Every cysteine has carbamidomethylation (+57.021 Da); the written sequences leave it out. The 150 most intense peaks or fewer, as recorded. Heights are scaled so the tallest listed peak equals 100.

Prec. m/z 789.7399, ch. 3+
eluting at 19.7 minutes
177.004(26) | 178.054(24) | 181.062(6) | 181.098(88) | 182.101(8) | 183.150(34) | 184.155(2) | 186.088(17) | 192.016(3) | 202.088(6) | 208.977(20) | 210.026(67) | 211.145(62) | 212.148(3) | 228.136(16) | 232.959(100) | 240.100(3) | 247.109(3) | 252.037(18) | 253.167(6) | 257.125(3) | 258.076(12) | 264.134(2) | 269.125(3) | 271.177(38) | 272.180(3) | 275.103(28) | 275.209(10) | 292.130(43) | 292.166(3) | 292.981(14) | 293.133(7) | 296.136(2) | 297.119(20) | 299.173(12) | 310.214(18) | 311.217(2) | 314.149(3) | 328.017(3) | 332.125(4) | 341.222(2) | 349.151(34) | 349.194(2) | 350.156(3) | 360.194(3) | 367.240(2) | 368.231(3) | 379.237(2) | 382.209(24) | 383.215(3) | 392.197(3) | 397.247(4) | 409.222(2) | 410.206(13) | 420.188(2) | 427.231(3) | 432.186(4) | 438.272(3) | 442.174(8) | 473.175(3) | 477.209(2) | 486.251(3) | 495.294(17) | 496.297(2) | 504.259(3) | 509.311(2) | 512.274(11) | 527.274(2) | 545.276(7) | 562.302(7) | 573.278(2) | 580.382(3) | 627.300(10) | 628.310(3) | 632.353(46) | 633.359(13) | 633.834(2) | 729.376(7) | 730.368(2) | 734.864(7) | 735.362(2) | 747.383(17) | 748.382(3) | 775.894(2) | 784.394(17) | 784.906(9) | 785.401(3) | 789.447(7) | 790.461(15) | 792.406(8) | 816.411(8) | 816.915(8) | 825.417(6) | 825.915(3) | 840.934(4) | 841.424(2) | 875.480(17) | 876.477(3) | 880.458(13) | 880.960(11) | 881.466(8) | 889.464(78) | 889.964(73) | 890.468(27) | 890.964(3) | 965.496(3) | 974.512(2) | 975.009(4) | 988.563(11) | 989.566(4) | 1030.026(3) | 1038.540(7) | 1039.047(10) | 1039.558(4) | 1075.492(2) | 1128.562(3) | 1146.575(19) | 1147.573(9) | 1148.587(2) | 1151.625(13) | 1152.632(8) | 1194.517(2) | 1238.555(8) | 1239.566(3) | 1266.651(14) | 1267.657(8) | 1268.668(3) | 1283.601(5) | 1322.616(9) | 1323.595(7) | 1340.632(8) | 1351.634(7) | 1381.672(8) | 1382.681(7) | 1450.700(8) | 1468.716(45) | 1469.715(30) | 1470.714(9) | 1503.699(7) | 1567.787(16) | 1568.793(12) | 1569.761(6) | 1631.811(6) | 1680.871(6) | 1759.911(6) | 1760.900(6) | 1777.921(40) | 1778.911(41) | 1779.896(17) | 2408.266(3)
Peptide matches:
1) YQGAGIPLVSDDYLKDHGYKK, very high, 99%
Monoisotopic mass: 2366.1907 Da
Error: +3.0 ppm
Precursor neutral mass: 2366.198 Da
Order taken from the database: Y1-Q2
Interpreted peaks:
  186.088 internal-GAG
  257.125 internal-QGA
  264.134 a2
  275.103 b2-NH3
  275.209 y2
  292.130 b2
  293.133 b2 iso1
  299.173 internal-GAGI
  310.214 internal-PLV
  311.217 internal-PLV iso1
  314.149 internal-QGAG
  332.125 b3-NH3
  349.151 b3
  350.156 b3 iso1
  392.197 a4
  397.247 internal-PLVS
  420.188 b4
  438.272 y3
  477.209 b5
  486.251 internal-HGYK
  495.294 y4
  496.297 y4 iso1
  512.274 internal-PLVSD
  627.300 internal-PLVSDD
  632.353 y5
  633.359 y5 iso1
  633.834 y10^2
  729.376 y6-H2O
  734.864 y12^2
  735.362 y12^2 iso1
  747.383 y6
  748.382 y6 iso1
  784.394 y13^2
  840.934 y14^2
  875.480 y7
  876.477 y7 iso1
  880.458 y15-H2O^2
  880.960 y15-H2O^2 iso1
  881.466 y15-H2O^2 iso2
  889.464 y15^2
  889.964 y15^2 iso1
  890.468 y15^2 iso2
  890.964 y15^2 iso3
  974.512 y17^2
  975.009 y17^2 iso1
  988.563 y8
  989.566 y8 iso1
  1030.026 y19-NH3^2
  1038.540 y19^2
  1039.047 y19^2 iso1
  1151.625 y9
  1152.632 y9 iso1
  1266.651 y10
  1267.657 y10 iso1
  1268.668 y10 iso2
  1381.672 y11
  1382.681 y11 iso1
  1450.700 y12-H2O
  1468.716 y12
  1469.715 y12 iso1
  1470.714 y12 iso2
  1567.787 y13
  1568.793 y13 iso1
  1680.871 y14
  1759.911 y15-H2O
  1760.900 y15-H2O iso1
  1777.921 y15
  1778.911 y15 iso1

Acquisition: The protein sample was treated with trypsin for digestion. Instrument: Q Exactive HF, HCD.